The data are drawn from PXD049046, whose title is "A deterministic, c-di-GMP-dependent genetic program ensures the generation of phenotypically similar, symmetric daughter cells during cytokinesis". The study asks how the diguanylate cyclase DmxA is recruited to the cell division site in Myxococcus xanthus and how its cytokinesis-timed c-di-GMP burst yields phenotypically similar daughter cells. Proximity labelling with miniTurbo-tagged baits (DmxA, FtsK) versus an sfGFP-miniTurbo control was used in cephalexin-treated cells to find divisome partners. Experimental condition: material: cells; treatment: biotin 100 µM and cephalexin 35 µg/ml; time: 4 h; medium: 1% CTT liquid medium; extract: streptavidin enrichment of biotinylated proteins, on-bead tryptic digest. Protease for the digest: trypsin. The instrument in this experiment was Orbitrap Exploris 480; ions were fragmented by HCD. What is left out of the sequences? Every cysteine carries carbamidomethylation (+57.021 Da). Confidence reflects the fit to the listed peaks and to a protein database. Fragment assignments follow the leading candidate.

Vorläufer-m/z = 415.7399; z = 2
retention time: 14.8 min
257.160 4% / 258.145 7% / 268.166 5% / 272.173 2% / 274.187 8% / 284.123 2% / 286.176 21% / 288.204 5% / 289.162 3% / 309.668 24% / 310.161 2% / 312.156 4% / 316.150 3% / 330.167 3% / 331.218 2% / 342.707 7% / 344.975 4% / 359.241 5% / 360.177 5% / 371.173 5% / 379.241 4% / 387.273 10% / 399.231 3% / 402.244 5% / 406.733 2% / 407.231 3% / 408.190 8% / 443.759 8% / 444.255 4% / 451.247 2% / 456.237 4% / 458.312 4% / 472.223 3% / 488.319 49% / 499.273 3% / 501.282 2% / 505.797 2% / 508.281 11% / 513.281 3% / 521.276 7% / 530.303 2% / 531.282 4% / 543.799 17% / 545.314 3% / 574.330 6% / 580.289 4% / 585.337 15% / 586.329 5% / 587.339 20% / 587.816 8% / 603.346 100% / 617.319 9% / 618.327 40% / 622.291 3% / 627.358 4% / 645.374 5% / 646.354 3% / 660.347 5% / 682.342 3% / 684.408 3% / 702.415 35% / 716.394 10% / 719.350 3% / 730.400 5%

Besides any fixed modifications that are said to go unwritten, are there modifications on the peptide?
None to report.

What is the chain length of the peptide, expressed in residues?
A total of 8 residues.

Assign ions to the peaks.
274.19 y2, 387.27 y3, 488.32 y4, 603.35 y5, 702.42 y6, 257.16 y2-NH3, 585.34 y5-H2O, 684.41 y6-H2O, 342.71 y6-H2O^2+, 406.73 p-H2O^2+, 407.23 p-NH3^2+, 312.16 int DTL-H2O, 316.15 int VDT, 330.17 int DTL

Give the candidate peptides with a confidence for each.
GAVDTLVR [strong]

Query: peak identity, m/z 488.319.
Peak at m/z 488.319, assigned y4: the last 4 residues (TLVR), charge 1+.

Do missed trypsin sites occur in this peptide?
Zero.

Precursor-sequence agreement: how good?
The mass error is -0.6 ppm, as the calculated m/z is 415.7402.